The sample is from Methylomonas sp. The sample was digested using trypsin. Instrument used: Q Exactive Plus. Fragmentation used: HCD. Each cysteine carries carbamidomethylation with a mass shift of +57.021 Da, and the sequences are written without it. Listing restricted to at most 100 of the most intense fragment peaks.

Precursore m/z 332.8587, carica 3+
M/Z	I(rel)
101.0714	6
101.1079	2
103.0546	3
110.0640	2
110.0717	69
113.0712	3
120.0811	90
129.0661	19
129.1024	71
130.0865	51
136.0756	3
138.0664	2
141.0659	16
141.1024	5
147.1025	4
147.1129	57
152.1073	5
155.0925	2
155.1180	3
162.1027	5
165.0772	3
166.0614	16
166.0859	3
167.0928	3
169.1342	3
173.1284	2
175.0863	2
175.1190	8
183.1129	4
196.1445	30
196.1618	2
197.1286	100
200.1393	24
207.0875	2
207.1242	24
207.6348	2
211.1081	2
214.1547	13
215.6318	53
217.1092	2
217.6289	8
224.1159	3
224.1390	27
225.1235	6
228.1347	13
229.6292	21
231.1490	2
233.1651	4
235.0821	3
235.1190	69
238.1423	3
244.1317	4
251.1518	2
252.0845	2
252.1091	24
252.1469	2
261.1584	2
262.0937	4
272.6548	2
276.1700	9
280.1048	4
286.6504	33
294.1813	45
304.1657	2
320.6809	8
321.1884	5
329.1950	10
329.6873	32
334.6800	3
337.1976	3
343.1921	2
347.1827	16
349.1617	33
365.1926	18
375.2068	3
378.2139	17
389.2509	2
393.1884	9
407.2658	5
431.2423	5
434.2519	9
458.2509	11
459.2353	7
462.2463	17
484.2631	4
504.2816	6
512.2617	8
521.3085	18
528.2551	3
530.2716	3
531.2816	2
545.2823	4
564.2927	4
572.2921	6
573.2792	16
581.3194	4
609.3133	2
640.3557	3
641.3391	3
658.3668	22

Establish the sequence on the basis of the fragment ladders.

Given a precursor m/z of 332.8587 and a charge of 3+, the neutral mass equals 995.554 Da.

y series (read from the C-terminus; start 19.018, water plus a proton):
y1 147.1129: +128.0951 = K
y2 294.1813: +147.0684 = F
y3 407.2658: +113.0845 = L/I
y4 521.3085: +114.0427 = N
y5 658.3668: +137.0583 = H
Interval from the last y ion to the full peptide (MH+): 338.19 = residues left unassigned

Partial sequence: {338.19}HNLFK. Read L as L or I.

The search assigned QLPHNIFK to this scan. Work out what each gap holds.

338.19: QLP, 338.195 by calculation
Whole peptide: calculated 995.555 Da, measured 995.554.

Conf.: near certain
Peaks accounted for:
Imm-F 120.0811
y1-H2O+ 129.1024
Imm-H 110.0717
int. PH 235.1190
y1+ 147.1129
y1-NH3+ 130.0865
y2+ 294.1813
int. PHN 349.1617
b5-H2O++ 286.6504
y5++ 329.6873
b2-H2O+ 224.1390
int. HN 252.1091
int. NI-CO 200.1393
int. PH-CO 207.1242
y5+ 658.3668
b4-H2O++ 229.6292
int. HNI 365.1926
y4+ 521.3085
int. LPHN 462.2463
y6++ 378.2139
b5-NH3+ 573.2792
int. NI 228.1347
a2+ 214.1547
b4-H2O+ 458.2509
y2-H2O+ 276.1700
int. HNIF 512.2617
b4-NH3+ 459.2353
b2-NH3+ 225.1235
y4-NH3+ 504.2816
b5-H2O+ 572.2921
a1+ 101.0714
y3+ 407.2658
b3-H2O+ 321.1884
int. HN-CO 224.1159
y5-NH3+ 641.3391
int. PHNIF 609.3133
b6-H2O++ 343.1921
y4++ 261.1584
Imm-K 101.1079